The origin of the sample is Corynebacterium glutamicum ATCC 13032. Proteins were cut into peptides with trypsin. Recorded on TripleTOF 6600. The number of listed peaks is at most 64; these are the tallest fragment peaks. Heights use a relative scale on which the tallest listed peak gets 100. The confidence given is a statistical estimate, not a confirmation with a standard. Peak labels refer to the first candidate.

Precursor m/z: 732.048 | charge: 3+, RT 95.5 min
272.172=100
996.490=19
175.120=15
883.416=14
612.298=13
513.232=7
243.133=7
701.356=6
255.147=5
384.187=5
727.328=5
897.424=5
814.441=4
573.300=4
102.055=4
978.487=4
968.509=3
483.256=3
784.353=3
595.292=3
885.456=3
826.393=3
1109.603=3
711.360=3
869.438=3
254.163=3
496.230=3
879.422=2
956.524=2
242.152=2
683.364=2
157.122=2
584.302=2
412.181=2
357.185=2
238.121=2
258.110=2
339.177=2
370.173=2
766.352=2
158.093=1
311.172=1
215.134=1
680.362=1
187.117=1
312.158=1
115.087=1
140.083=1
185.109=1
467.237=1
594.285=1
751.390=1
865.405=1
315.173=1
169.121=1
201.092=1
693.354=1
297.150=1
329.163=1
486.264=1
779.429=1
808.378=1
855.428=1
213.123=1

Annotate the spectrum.
175.12	y1 +R
272.17	y2 +P
486.26	y4 +VD
573.30	y5 +S
701.36	y6 +Q
814.44	y7 +L
956.52	y9 +AA
483.26	b5
612.30	b6 +E
711.36	b7 +V
826.39	b8 +D
883.42	b9 +G
996.49	b10 +L
158.09	y1-NH3
254.16	y2-H2O
255.15	y2-NH3
370.17	y3-NH3
594.29	b6-H2O
693.35	b7-H2O
808.38	b8-H2O
865.41	b9-H2O
978.49	b10-H2O
584.30	a6
968.51	a10
242.15	internal-LQ
243.13	internal-LE
258.11	internal-QE
384.19	internal-PSAQ
513.23	internal-PSAQE
102.06	imm(E)

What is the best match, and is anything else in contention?
1) VPSAQEVDGLLEAALQSVDPR (firm)

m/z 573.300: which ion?
m/z 573.300 is due to y5, that is, the last 5 residues (SVDPR), charge 1+.

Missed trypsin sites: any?
There are none.

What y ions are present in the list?
y1, y2, y4, y5, y6, y7 and y9.

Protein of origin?
5-methyltetrahydropteroyltriglutamate--homocysteine methyltransferase (metE, Q8NRB3), residues 685 to 705.